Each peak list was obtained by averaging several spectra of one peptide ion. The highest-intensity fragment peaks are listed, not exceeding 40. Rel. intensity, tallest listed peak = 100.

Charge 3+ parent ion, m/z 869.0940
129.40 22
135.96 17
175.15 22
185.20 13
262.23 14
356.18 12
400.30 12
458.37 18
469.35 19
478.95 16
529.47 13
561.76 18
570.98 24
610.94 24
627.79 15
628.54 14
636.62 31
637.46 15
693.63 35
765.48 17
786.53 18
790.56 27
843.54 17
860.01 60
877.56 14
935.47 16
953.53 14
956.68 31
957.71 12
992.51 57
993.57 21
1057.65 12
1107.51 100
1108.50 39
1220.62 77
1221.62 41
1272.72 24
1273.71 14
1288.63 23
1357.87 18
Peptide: AAGRLPGYGLTTNIIN(+0.98)GGLEC(+57.02)GEDR - confident
Molecular formula: C109H177N33O39S
Calculated monoisotopic mass: 2604.2602 Da
Stretches of unproven order: A1-R4, P6-Y8, T12-N13, G18-L19, E20-D24
What each peak is:
129.40 22 ?
135.96 17 ?
175.15 22 y1+
185.20 13 ?
262.23 14 ?
356.18 12 b4+
400.30 12 ?
458.37 18 y4-H2O+
469.35 19 b5+
478.95 16 b10++
529.47 13 b11++
561.76 18 ?
570.98 24 b12-H2O++
610.94 24 y11++
627.79 15 ?
628.54 14 ?
636.62 31 ?
637.46 15 ?
693.63 35 b14++
765.48 17 y6+
786.53 18 b8+
790.56 27 ?
843.54 17 b9+
860.01 60 ?
877.56 14 ?
935.47 16 y8+
953.53 14 ?
956.68 31 b10+
957.71 12 b10+ iso1
992.51 57 y9+
993.57 21 y9+ iso1
1057.65 12 b11+
1107.51 100 y10+
1108.50 39 y10+ iso1
1220.62 77 y11+
1221.62 41 y11+ iso1
1272.72 24 b13+
1273.71 14 b13+ iso1
1288.63 23 ?
1357.87 18 ?

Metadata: Sample from Zea mays. Which fragmentation method? HCD. The fragment scans are low resolution (about ±0.5 m/z).